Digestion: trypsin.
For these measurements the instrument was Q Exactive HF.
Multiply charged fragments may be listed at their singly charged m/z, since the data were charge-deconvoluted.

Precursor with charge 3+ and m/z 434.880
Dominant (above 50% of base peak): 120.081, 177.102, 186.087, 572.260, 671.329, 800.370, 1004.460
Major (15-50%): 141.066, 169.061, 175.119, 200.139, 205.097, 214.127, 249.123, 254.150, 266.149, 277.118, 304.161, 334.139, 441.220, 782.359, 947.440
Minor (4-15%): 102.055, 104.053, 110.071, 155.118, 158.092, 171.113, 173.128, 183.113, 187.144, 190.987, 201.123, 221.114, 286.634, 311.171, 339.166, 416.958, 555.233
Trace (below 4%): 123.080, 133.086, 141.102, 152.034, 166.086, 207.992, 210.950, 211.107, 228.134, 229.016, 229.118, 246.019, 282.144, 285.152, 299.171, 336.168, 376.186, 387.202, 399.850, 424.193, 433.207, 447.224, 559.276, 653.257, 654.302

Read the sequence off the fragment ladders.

With m/z 434.880 and charge 3+, the precursor has a neutral mass of 1301.618 Da.

With water plus a proton (19.018) as the starting point, the y ladder from the C-terminus reads:
y1 175.119: +156.101 = R
y2 304.161: +129.042 = E
y3 441.220: +137.059 = H
y4 572.260: +131.040 = M
y5 671.329: +99.069 = V
y6 800.370: +129.041 = E
y7 947.440: +147.070 = F
y8 1004.460: +57.020 = G
Gap between the last y ion and the whole peptide (MH+): 298.17 = an unread stretch

We read the b series from the N-terminus, starting from a proton (1.007):
b2 186.087: +185.080 = a gap, perhaps A + N, or G + Q
b3 299.171: +113.084 = L/I

Together the steps give <gap 185.080>LGFEVMHER, with each open stretch written as its mass. L stands for leucine or isoleucine, which have the same mass.

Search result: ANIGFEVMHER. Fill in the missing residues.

185.080 Da is AN, whose residues add up to 185.080.
The peptide's calculated mass is 1301.619 Da.

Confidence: secure
Annotation: y1 175.119, y2 304.161, y3 441.220, y3²⁺ 221.114, y4 572.260, y4²⁺ 286.634, y5 671.329, y5²⁺ 336.168, y6 800.370, y7 947.440, y8 1004.460, y9²⁺ 559.276, b2 186.087, b3 299.171, y3-NH3 424.193, y4-NH3 555.233, y5-NH3 654.302, y6-H2O 782.359, b2-NH3 169.061, b3-NH3 282.144, b4-NH3 339.166, a2 158.092, internal-IG 171.113, internal-GF-CO 177.102, internal-NI-CO 200.139, internal-EV-CO 201.123, internal-GF 205.097, internal-EV-H2O 211.107, internal-NI 228.134, internal-EV 229.118, internal-FE-CO 249.123, internal-FE 277.118, internal-GFE 334.139, internal-FEV 376.186, internal-GFEV 433.207, internal-IGFE 447.224, imm. E 102.055, imm. M 104.053, imm. H 110.071, imm. F 120.081